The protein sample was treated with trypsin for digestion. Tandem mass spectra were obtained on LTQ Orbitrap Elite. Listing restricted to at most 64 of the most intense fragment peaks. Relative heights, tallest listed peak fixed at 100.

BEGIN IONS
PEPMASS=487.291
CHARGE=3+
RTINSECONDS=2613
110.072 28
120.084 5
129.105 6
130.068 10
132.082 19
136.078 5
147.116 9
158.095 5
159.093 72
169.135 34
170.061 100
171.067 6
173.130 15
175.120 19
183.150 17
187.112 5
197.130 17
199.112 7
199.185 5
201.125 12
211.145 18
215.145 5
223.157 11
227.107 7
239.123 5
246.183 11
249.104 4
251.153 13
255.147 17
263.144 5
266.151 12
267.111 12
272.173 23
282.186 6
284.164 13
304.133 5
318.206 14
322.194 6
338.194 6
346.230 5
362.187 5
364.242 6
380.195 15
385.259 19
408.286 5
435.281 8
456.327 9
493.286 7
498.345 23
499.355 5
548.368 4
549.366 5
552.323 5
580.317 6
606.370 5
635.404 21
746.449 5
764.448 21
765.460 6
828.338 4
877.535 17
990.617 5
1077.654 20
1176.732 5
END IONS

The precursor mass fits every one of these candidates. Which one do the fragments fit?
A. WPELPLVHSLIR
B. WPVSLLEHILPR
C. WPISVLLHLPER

WPVSLLEHILPR, candidate B. Number of matched b and y ions: 2 for A, 10 for B and 4 for C.

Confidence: 99%
Peak assignments: 110.07 H immonium; 158.10 y1-17; 159.09 W immonium; 175.12 y1; 255.15 y2-17; 266.15 internal PVS-18; 272.17 y2; 284.16 internal PVS; 318.21 y5(2+); 362.19 internal LEH-18; 380.20 internal LEH; 385.26 y3; 498.35 y4; 635.40 y5; 764.45 y6; 877.54 y7; 990.62 y8; 1077.65 y9